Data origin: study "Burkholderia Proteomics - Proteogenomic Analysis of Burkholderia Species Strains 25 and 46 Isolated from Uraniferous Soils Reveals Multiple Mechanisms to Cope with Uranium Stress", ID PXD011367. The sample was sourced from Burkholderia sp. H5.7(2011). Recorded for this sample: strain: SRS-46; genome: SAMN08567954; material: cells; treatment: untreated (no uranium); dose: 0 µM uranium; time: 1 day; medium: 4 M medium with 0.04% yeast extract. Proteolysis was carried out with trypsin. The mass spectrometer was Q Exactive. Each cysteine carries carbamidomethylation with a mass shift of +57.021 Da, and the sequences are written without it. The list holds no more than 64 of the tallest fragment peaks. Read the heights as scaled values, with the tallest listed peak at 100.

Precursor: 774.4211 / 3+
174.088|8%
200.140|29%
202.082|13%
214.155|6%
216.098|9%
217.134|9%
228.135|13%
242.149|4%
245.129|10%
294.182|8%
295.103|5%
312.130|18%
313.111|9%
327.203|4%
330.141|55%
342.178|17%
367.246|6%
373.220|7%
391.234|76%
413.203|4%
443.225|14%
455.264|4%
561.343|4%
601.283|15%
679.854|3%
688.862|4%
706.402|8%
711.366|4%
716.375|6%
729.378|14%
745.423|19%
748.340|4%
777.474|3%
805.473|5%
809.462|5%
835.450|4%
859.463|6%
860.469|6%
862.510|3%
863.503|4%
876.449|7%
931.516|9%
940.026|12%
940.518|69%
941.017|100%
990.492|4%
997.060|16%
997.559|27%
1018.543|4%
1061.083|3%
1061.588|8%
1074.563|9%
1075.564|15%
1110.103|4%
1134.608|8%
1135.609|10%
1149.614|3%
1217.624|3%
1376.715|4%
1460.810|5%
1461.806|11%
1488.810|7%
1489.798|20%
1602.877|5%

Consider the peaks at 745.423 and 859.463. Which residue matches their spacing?
The gap equals 114.040 and corresponds to asparagine (N), which has a residue mass of 114.043.

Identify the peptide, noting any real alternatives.
NSQLPLRPGANVGSANPSGIPFK (99%)

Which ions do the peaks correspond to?
a2 (174.088), b2 (202.082), internal GSA (216.098), y2 (294.182), b3-H2O (312.130), b3-NH3 (313.111), b3 (330.141), internal GANV (342.178), internal PLR (367.246), y7²⁺ (373.220), y3 (391.234), b4 (443.225), y5 (561.343), y14²⁺ (679.854), y7 (745.423), b7 (809.462), y8 (859.463), y8 13C (860.469), y19-NH3²⁺ (931.516), y19²⁺ (940.026), y11 (1074.563)

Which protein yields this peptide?
Amino acid ABC transporter substrate-binding protein (fliY_6, A0AAE8T2B9, Burkholderia cepacia), residues 202 to 224 (other genes whose proteins hold it: 10).

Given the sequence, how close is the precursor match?
Against the calculated m/z of 774.4169, the error is +5.5 ppm.

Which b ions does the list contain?
b2, b3, b4 and b7.